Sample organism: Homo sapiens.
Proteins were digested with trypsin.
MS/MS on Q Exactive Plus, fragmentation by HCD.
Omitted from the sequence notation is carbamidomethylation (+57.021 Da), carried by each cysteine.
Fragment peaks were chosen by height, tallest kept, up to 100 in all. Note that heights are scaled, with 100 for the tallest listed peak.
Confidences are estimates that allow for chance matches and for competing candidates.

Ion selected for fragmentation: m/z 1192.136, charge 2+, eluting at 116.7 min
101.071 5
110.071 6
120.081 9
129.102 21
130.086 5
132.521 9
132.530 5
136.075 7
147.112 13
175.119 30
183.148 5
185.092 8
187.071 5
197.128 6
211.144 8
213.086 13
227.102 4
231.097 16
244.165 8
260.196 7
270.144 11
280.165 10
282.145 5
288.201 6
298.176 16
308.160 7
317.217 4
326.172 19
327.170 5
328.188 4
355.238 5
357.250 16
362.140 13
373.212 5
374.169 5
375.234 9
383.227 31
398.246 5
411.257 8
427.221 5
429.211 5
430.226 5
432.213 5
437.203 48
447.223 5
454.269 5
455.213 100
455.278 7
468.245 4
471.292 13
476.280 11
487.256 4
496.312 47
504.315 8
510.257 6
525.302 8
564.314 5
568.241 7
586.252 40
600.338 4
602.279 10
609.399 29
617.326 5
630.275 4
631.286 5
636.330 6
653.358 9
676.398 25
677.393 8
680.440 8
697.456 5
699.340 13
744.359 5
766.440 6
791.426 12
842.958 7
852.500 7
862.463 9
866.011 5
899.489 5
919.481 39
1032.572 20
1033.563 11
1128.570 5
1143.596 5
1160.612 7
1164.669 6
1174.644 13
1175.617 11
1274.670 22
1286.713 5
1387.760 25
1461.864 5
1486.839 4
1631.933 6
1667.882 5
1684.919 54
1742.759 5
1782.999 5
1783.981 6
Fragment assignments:
455.21 b4
1684.92 y16
437.20 b4-H2O
586.25 b5
919.48 y9
175.12 y1
1387.76 y13
676.40 y6
1274.67 y12
1032.57 y10
326.17 b3
298.18 a3
231.10 int. TE
213.09 int. TE-H2O
362.14 int. TEM
699.34 b6
791.43 y7
476.28 y4
862.46 y8
375.23 y3
653.36 int. PSILNQ
525.30 int. PSILN
211.14 int. LP
185.09 int. PS
411.26 int. LPSI
1160.61 y11
568.24 b5-H2O
842.96 y16^2+
308.16 b3-H2O
197.13 a2
288.20 y2
183.15 int. LP-CO
1667.88 y16-NH3
187.07 int. AD
1143.60 y11-NH3
101.07 immonium Q
427.22 a4
Best hit: (pyro)-QLTEMLPSILNQLGADSLTSLR
Certainty: 0.99
Could also be: none in contention
Mods: cyclisation to pyroglutamate on the N-terminus; Elemental formula: C103H175N27O35S; Monoisotopic mass: 2382.2465 Da; Matched intensity: 56%; Cleavages seen: 16 of 21; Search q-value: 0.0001; Protein match: Transcription factor BTF3 (BTF3, P20290); Precursor neutral mass: 2382.257 Da; Stretches of unproven order: Q1-T3, P7-I9, S17-L18